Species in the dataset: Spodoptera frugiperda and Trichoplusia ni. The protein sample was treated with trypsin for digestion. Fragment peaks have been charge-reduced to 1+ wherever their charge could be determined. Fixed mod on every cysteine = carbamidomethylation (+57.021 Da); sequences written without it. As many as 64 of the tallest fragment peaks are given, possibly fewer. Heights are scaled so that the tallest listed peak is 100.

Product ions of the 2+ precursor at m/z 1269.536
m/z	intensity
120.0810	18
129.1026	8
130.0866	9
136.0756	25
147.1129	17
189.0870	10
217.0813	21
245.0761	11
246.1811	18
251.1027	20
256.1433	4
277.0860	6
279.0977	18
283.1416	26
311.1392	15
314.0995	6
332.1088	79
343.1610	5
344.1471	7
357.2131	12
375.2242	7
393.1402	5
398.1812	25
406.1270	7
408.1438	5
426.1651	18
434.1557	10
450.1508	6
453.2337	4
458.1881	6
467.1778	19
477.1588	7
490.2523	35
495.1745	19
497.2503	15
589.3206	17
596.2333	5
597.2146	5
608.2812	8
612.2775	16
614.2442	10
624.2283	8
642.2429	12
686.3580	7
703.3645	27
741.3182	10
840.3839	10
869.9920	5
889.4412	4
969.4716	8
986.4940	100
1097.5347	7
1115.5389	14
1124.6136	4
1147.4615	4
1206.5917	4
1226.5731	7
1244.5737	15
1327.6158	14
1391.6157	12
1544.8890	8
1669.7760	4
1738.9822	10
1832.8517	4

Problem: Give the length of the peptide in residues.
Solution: Peptide length = 20 residues.

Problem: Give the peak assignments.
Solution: y1 +K at 147.1129 | y2 +V at 246.1811 | y3 +E at 375.2242 | y4 +D at 490.2523 | y5 +V at 589.3206 | y6 +N at 703.3645 | y7 +W at 889.4412 | y8 +P at 986.4940 | y9 +E at 1115.5389 | y10 +E at 1244.5737 | y11 +M[Oxidation] at 1391.6157 | b2 +SE at 217.0813 | b3 +D at 332.1088 | b4 +Y at 495.1745 | b5 +F at 642.2429 | b9 at 1147.4615 | y1-H2O at 129.1026 | y1-NH3 at 130.0866 | y3-H2O at 357.2131 | y8-NH3 at 969.4716 | y9-H2O at 1097.5347 | y10-H2O at 1226.5731 | y11-CH4SO at 1327.6158 | y14-CH4SO at 1669.7760 | b3-H2O at 314.0995 | b4-H2O at 477.1588 | b5-H2O at 624.2283 | a2 at 189.0870 | a4 at 467.1778 | a5 at 614.2442 | int(ED) at 245.0761 | int(DY-CO) at 251.1027 | int(M[Oxidation]E) at 277.0860 | int(DY) at 279.0977 | int(YF) at 311.1392 | int(DNL) at 343.1610 | int(VDE) at 344.1471 | int(YDN) at 393.1402 | int(PWN) at 398.1812 | int(M[Oxidation]EE) at 406.1270 | int(EDY) at 408.1438 | int(DYF) at 426.1651 | int(NVDE) at 458.1881 | int(PWNV) at 497.2503 | int(PWNVD) at 612.2775 | int(PWNVDE) at 741.3182 | imm(F) at 120.0810 | imm(Y) at 136.0756

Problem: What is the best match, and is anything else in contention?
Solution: SEDYFYDNLM[Oxidation]EEPWNVDEVK (99%)